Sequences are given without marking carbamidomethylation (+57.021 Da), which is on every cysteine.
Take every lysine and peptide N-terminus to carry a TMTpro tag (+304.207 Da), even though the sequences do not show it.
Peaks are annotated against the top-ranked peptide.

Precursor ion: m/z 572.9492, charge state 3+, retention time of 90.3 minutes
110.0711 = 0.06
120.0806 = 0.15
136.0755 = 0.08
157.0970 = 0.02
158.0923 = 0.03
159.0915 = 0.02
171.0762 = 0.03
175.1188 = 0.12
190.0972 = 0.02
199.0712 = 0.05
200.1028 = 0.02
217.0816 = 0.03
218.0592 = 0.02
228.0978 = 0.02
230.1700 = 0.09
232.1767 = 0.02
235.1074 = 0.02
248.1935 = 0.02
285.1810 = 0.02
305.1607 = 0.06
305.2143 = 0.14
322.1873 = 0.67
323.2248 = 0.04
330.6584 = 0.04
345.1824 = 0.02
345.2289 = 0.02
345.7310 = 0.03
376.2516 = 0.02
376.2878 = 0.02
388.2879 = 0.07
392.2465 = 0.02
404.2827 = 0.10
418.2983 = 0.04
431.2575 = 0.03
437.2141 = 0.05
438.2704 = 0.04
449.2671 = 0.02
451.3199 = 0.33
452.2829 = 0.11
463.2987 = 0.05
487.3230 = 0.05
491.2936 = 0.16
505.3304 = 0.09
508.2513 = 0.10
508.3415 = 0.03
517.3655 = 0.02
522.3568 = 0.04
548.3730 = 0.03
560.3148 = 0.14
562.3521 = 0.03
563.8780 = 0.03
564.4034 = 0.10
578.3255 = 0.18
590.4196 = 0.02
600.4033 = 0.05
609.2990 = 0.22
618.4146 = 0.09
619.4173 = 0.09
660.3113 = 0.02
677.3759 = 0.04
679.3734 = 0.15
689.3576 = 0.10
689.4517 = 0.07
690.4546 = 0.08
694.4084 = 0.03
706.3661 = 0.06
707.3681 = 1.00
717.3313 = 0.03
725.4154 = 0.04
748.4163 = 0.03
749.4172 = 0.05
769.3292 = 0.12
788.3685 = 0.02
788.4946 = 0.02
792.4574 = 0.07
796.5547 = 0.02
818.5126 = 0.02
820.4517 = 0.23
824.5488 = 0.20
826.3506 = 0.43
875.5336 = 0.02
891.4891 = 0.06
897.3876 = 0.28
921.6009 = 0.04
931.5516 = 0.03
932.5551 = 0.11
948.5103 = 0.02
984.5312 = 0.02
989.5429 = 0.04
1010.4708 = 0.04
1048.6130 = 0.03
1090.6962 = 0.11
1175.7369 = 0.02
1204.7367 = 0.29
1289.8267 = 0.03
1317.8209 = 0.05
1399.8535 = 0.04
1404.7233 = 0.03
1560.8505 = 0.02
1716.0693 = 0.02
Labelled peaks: [(175.1188, "y1 +R"), (322.1873, "y2 +F"), (437.2141, "y3 +D"), (508.2513, "y4 +A"), (609.2990, "y5 +T"), (769.3292, "y6 +C"), (826.3506, "y7 +G"), (897.3876, "y8 +A"), (1010.4708, "y9 +L"), (491.2936, "b1 +W"), (578.3255, "b2 +S"), (707.3681, "b3 +E"), (820.4517, "b4 +L"), (891.4891, "b5 +A"), (948.5103, "b6 +G"), (158.0923, "y1-NH3"), (305.1607, "y2-NH3"), (560.3148, "b2-H2O"), (689.3576, "b3-H2O"), (463.2987, "a1"), (679.3734, "a3"), (792.4574, "a4"), (199.0712, "internal SE-H2O"), (217.0816, "internal SE"), (218.0592, "internal GC"), (120.0806, "immonium F"), (159.0915, "immonium W"), (305.2143, "cleaved tag")]
Possible peptides:
  WSELAGCTADFR	99%
Formula: C69[13C]7H114N18[15N]2O23S | Precursor error: -0.2 ppm | Share of listed intensity explained: 56% | Cleavages seen: 11 of 11 | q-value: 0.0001 | Source protein: Vesicular integral-membrane protein VIP36 (Lman2, Q9DBH5) | Residues: 198-209 | Taxon: Mus musculus

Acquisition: The analysed material came from Mus musculus. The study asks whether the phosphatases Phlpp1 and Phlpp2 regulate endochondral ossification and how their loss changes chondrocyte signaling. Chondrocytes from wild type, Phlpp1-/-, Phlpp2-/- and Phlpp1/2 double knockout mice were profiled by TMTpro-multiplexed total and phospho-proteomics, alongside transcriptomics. Experimental condition: material: chondrocytes; extract: total protein (unenriched); fraction: 04. The digestion used trypsin. The experiment used Orbitrap Fusion Lumos as its mass spectrometer.